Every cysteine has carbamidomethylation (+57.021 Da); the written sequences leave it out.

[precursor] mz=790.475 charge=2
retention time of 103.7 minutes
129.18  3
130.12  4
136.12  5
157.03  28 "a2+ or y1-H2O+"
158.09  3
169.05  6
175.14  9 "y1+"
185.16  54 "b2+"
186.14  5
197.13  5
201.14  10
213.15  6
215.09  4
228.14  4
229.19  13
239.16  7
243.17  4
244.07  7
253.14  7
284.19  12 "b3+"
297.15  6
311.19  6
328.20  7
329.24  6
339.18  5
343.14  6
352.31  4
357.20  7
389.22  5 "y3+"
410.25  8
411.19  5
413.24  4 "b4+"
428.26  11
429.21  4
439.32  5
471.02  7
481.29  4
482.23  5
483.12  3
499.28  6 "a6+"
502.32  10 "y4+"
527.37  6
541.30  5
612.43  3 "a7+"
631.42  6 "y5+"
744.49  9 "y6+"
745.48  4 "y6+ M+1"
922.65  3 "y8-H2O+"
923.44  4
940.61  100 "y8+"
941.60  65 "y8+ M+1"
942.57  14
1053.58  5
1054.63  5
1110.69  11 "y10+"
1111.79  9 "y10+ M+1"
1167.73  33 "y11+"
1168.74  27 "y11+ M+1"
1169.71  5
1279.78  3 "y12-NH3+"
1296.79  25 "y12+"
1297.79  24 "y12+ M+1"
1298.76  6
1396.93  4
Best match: ALVEGGLPVIELTLR
Confidence in the match: very strong
Other possibilities: n/a
Modifications: none | Molecular formula: C72H126N18O21 | Intensity explained: 65% | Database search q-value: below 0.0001 | Protein match: 2-dehydro-3-deoxy-phosphogluconate aldolase (eda, A0QP88) | Position in protein: 30-44 | Organism: Mycolicibacterium smegmatis | Precursor neutral mass: 1578.935 Da | Order not shown by the fragments: A1-L2, G6-L7, P8-V9, T13-L14

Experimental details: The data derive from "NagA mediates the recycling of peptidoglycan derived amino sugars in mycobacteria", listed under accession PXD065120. Source organism: Mycolicibacterium smegmatis. Experimental condition: material: whole cells; medium: Middlebrook 7H9; time: mid-exponential phase (OD600 0.8); genotype: nagA deletion mutant. Enzyme used for proteolysis: trypsin. Data were collected on Orbitrap Fusion. MS2 resolution: low (0.5 m/z tolerance).